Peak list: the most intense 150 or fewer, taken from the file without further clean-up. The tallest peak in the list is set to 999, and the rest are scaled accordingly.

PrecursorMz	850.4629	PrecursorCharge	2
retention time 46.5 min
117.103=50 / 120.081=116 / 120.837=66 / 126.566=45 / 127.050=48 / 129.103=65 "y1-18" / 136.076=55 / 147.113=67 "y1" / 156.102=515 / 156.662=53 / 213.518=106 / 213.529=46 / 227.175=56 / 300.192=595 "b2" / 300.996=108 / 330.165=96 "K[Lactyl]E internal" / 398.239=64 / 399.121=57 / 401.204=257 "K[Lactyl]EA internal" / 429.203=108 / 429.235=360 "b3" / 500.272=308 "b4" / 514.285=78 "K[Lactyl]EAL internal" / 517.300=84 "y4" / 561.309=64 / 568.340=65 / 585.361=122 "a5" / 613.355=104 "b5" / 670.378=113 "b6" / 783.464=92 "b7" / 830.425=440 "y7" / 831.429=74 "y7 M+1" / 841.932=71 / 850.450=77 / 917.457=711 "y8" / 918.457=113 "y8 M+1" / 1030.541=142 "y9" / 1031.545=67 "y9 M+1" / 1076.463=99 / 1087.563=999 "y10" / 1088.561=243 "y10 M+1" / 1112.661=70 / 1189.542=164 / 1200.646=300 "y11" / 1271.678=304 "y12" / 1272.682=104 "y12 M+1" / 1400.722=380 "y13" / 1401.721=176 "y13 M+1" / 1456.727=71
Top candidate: VK[Lactyl]EALGLSPTDEQLK (probable)
Modified residues: lactylation on K2
Molecular formula: C74H126N18O27
Calculated mass: 1698.9040 Da
Error: +4.3 ppm
Bonds covered: 9 of 14
Order not fixed by the main ion series: V1-K2, P9-D11, E12-L14

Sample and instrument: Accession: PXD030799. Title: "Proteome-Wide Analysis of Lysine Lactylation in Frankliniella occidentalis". The sample was obtained from Frankliniella sp. BIOUG14947-G11. The sample: material: whole insect; extract: anti-lactyllysine immunoaffinity enrichment. Protein digestion was performed with trypsin. Tandem mass spectra were obtained on Q Exactive HF by means of HCD fragmentation.